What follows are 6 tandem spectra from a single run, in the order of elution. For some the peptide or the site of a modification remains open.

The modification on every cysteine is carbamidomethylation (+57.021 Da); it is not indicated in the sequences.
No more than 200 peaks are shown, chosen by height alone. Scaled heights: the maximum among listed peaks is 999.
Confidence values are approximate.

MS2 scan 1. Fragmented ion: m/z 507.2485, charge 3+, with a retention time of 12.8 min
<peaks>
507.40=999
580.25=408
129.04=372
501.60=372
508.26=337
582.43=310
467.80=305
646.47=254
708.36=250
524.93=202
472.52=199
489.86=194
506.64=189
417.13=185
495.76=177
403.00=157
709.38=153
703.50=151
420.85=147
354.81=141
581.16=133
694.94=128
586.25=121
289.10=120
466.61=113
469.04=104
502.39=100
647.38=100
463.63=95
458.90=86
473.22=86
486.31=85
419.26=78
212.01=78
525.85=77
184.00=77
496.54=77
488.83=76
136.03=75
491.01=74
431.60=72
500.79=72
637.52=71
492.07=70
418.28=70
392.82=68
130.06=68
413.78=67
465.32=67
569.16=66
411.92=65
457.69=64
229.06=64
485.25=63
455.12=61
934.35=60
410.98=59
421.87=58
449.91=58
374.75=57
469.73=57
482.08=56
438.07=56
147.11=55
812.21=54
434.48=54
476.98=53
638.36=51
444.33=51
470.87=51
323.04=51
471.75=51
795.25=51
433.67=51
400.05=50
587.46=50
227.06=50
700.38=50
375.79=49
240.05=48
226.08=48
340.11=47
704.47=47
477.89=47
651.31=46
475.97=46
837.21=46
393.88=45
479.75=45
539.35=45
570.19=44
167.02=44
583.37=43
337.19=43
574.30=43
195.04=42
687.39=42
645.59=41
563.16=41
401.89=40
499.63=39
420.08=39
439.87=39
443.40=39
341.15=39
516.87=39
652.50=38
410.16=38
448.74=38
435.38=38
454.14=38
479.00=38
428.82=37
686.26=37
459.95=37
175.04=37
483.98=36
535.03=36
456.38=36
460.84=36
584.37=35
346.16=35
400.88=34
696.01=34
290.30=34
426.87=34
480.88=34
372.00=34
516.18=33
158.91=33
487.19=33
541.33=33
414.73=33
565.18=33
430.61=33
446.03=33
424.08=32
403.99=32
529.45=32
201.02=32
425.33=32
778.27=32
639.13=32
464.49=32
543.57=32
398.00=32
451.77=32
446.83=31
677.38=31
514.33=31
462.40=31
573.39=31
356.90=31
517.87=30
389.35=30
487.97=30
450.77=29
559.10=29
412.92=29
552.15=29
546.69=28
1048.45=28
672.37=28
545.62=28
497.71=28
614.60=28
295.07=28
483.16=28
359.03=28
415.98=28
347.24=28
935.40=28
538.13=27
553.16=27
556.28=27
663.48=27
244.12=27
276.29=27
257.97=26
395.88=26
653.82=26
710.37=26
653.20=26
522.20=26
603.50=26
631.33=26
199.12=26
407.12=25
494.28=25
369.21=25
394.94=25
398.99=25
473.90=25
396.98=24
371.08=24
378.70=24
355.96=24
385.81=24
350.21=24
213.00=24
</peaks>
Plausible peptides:
1) NNKDNPEKYQGGR - very strong, 99%
Calculated mass: 1518.7175 Da
Labelled peaks:
136.03	immonium Y
175.04	y1
212.01	b2-17
229.06	b2
289.10	y3
340.11	b3-17
354.81	y6^2
417.13	y4
418.28	y4 M+1
419.26	y7^2
454.14	b4-18
455.12	b4-17
467.80	y8^2
501.60	parent-18^3
524.93	y9^2
569.16	b5-17
580.25	y5
581.16	y5 M+1
582.43	y10^2
586.25	b5
646.47	y11^2
703.50	y12^2
708.36	y6
1048.45	y9

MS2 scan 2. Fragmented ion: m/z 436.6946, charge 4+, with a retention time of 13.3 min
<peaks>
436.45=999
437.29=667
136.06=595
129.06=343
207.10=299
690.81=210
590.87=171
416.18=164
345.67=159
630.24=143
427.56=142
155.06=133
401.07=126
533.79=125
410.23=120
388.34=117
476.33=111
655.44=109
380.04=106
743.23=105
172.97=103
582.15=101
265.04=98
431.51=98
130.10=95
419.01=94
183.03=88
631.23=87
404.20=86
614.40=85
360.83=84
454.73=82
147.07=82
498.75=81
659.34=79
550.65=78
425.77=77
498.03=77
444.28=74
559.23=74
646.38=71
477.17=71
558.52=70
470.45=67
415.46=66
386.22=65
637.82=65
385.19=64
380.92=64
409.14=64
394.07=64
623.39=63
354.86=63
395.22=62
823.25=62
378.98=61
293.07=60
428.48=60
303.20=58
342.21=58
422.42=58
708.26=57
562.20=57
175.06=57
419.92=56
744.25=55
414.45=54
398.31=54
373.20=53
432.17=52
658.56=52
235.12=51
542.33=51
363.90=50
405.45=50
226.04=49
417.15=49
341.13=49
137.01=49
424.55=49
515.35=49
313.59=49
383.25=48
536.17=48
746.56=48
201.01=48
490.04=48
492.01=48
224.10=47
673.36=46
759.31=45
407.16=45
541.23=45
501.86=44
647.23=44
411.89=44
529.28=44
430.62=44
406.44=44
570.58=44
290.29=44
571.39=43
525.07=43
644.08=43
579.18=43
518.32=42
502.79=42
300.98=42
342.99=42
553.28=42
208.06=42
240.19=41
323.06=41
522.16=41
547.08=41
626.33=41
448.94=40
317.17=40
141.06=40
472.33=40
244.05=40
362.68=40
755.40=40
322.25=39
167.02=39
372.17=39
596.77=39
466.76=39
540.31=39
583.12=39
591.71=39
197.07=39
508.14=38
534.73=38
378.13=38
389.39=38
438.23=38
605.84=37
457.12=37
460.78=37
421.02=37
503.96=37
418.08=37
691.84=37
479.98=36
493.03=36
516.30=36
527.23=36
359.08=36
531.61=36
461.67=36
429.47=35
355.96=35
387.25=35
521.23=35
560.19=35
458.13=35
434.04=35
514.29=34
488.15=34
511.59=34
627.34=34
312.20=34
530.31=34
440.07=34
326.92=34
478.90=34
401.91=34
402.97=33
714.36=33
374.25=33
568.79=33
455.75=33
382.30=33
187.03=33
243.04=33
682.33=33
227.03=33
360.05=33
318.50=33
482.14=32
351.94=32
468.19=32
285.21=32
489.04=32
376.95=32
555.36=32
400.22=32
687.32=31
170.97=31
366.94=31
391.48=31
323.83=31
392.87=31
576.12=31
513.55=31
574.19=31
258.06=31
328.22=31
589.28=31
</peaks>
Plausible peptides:
1) AYEAENDKDEM[Oxidation]ERK - very strong, 99%
Calculated mass: 1742.7417 Da
Labelled peaks:
129.06	y1-18
136.06	immonium Y
147.07	y1
207.10	a2
235.12	b2
303.20	y2
388.34	b7-18^2 or y9-18^3
432.17	y3
476.33	y7^2
533.79	y8^2
590.87	y9^2
655.44	y10^2
690.81	y11^2
708.26	y5
823.25	y6

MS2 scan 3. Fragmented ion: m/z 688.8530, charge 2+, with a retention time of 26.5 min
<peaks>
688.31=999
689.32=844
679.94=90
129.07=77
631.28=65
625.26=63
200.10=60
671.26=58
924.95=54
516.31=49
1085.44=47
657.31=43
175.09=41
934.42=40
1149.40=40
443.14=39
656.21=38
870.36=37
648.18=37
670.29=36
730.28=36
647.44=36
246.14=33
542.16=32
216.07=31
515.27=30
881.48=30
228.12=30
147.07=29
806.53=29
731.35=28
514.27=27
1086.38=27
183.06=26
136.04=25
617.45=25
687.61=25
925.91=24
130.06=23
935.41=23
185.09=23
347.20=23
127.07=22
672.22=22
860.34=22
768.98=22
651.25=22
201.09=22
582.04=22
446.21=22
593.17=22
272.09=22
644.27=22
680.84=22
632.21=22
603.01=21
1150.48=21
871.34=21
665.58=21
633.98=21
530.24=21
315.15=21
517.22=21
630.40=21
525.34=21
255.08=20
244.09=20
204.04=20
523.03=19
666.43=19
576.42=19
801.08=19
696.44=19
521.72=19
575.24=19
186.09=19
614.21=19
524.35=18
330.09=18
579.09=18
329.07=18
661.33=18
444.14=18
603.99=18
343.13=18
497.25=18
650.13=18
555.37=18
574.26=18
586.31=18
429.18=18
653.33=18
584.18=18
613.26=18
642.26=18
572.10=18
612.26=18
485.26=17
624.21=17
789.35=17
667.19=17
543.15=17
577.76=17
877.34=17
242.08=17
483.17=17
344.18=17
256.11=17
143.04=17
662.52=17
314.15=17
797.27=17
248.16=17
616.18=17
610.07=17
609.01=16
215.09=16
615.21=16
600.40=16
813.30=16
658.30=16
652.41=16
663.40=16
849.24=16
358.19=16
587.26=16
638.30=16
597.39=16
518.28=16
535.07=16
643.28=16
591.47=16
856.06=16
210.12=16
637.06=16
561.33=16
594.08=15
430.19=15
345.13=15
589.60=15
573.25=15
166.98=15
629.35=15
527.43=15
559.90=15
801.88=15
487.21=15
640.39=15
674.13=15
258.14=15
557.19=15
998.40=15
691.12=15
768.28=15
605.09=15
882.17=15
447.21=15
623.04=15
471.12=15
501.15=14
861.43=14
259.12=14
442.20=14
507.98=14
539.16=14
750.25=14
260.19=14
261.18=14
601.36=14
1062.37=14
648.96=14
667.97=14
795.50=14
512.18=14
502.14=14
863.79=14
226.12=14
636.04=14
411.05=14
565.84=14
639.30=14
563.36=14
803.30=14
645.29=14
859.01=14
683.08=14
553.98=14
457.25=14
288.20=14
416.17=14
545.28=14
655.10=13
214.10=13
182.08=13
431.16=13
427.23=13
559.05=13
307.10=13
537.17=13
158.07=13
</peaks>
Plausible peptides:
1) QVSQGM[Oxidation]VGQVTAR - very strong, 99%
Calculated mass: 1375.6878 Da
Labelled peaks:
175.09	y1
200.10	a2
228.12	b2
246.14	y2
315.15	b3
347.20	y3
443.14	b4
446.21	y4
483.17	b5-17
574.26	y5
625.26	y12^2
631.28	y6
632.21	y6 M+1
679.94	parent-18^2
730.28	y7
803.30	b8
877.34	y8
934.42	y9
935.41	y9 M+1
1149.40	y11
1150.48	y11 M+1

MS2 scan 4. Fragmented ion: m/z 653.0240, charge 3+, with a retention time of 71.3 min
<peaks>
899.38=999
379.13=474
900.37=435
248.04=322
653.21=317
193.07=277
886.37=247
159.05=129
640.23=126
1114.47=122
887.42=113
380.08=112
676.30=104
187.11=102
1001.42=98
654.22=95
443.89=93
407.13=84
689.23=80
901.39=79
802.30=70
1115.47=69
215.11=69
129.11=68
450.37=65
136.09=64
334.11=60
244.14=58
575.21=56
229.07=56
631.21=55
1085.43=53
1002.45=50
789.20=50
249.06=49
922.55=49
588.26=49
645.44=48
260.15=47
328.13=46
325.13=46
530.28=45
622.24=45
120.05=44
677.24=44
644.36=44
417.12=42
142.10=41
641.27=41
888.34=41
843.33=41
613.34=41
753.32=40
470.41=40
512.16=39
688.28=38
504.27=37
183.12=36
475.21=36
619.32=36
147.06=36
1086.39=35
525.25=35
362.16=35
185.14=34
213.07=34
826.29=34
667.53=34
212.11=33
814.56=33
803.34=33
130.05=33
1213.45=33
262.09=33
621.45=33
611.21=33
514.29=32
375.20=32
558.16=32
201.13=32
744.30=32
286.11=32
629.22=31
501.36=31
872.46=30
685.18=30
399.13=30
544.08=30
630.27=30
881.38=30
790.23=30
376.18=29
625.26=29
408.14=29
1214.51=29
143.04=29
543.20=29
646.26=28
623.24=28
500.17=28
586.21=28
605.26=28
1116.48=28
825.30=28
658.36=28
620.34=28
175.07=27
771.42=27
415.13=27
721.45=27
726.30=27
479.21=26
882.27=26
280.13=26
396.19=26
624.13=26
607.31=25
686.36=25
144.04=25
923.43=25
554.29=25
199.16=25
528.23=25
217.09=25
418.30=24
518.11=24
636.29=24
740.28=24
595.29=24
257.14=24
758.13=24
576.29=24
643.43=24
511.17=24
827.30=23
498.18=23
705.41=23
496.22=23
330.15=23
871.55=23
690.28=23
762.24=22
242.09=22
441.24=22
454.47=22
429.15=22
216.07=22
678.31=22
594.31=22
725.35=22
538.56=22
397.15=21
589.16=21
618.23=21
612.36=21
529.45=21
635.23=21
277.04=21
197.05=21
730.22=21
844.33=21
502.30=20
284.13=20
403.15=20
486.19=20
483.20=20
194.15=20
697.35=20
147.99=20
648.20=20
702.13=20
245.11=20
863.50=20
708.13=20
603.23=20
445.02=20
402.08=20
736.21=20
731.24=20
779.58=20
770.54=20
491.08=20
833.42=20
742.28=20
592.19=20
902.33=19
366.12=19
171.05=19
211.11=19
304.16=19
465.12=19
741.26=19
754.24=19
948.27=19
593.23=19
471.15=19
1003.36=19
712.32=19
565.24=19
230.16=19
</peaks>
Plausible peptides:
1) ITDSVDLVLDPLGGADTKK - very strong, 99%
Calculated mass: 1956.0415 Da
Labelled peaks:
147.06	y1
187.11	a2
215.11	b2
330.15	b3
417.12	b4
443.89	y9^2
619.32	y6
631.21	b6
676.30	y7
677.24	y7 M+1
689.23	b14-18^2
744.30	b7
843.33	b8
844.33	b8 M+1
886.37	y9
887.42	y9 M+1
1001.42	y10
1002.45	y10 M+1
1114.47	y11
1115.47	y11 M+1

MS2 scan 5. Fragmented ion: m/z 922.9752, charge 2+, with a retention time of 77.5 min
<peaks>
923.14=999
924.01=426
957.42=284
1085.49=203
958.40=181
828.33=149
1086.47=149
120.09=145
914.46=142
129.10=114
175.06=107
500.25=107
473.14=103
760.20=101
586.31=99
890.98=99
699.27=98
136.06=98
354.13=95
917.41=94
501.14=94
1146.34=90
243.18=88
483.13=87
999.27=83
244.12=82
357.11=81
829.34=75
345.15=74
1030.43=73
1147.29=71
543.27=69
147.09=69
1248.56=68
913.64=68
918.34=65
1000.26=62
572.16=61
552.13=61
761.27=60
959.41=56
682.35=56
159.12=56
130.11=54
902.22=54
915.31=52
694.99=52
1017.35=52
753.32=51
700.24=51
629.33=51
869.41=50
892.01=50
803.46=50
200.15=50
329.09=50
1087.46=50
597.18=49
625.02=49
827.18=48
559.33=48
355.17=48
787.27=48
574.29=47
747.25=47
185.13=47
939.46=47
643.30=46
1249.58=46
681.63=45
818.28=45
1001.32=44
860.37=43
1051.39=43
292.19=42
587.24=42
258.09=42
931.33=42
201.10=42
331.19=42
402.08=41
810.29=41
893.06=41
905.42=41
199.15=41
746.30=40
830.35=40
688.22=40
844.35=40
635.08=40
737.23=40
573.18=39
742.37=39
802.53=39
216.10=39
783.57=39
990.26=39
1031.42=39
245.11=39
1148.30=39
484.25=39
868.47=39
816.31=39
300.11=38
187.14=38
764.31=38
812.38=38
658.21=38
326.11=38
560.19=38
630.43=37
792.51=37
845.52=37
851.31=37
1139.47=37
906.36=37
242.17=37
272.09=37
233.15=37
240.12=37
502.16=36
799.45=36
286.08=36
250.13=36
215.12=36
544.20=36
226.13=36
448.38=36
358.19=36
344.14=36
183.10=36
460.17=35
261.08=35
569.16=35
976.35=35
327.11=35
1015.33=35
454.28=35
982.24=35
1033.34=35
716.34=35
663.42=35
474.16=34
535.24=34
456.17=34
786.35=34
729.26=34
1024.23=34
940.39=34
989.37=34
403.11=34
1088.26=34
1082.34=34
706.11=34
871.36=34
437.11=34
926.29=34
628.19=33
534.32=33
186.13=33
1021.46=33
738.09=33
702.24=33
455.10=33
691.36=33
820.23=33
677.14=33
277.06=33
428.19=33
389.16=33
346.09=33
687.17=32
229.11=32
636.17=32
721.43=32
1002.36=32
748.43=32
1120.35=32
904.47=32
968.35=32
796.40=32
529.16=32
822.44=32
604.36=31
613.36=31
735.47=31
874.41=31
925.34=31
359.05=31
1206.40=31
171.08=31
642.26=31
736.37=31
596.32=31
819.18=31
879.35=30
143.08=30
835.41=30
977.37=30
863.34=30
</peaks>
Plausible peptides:
1) [Gln->pyro-Glu]-QELENYKEEIIQAVR - very strong, 99%
Calculated mass: 1843.9316 Da
Labelled peaks:
136.06	immonium Y
175.06	y1
326.11	a3
345.15	y3
354.13	b3
473.14	y4
474.16	y4 M+1
483.13	b4
484.25	b4 M+1
586.31	y5
587.24	y5 M+1
597.18	b5
699.27	y6
700.24	y6 M+1
760.20	b6
761.27	b6 M+1
828.33	y7
829.34	y7 M+1
957.42	y8
958.40	y8 M+1
1017.35	b8
1085.49	y9
1086.47	y9 M+1
1146.34	b9
1147.29	b9 M+1
1248.56	y10
1249.58	y10 M+1

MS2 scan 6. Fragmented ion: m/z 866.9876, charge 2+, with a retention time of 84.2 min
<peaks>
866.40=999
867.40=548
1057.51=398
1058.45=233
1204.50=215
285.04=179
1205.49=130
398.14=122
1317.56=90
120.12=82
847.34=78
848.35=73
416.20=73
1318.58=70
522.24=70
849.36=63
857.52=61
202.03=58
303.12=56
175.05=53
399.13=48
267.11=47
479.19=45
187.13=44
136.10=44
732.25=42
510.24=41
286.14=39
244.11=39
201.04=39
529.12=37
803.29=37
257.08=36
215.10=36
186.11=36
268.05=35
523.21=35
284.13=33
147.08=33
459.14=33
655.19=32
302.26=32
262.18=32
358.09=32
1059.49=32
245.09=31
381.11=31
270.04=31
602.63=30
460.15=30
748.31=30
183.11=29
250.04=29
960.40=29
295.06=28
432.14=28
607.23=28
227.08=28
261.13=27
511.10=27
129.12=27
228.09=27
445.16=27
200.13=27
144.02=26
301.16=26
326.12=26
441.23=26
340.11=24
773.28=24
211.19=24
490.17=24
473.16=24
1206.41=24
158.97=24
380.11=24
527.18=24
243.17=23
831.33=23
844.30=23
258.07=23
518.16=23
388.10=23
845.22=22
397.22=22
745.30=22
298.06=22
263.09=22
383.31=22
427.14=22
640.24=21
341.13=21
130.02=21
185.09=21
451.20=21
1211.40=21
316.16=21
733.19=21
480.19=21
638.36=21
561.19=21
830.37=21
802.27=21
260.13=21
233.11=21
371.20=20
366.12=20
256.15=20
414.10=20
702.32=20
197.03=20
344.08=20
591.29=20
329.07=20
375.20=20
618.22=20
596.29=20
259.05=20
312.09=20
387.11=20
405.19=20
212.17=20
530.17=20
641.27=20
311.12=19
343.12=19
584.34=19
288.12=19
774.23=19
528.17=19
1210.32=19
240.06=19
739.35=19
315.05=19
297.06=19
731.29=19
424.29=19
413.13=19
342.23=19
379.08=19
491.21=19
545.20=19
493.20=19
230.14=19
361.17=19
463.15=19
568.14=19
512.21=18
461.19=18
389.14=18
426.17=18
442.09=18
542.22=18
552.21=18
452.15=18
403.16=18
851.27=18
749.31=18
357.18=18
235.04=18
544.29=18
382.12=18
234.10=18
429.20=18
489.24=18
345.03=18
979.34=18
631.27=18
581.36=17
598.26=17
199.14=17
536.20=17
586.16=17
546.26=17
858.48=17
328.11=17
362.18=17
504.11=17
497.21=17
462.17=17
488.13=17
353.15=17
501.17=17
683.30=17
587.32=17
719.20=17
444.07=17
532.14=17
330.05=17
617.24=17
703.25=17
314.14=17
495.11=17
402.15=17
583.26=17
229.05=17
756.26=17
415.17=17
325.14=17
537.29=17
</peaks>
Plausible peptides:
1) NSTIIFPLPIDFISR - moderate, 65%
2) NSTIIFPLPIDFLSR - very weak, 35%
Labelled peaks (best match):
120.12	immonium F
175.05	y1
202.03	b2
244.11	y2-18
262.18	y2
285.04	b3-18
303.12	b3
357.18	y3-18
375.20	y3
398.14	b4-18
416.20	b4
522.24	y4
732.25	y6-18
733.19	y6-18 M+1
773.28	b7
847.34	y7
1057.51	y9
1058.45	y9 M+1
1204.50	y10
1205.49	y10 M+1
1317.56	y11
1318.58	y11 M+1

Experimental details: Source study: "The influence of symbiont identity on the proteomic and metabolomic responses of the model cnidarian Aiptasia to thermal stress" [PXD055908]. Taxon: Exaiptasia diaphana. Recorded for this sample: material: host tissue fraction (symbionts removed). enzyme=trypsin. These are HCD spectra acquired on Orbitrap Fusion Lumos. Fragments were measured at unit resolution, so match them within 0.5 m/z.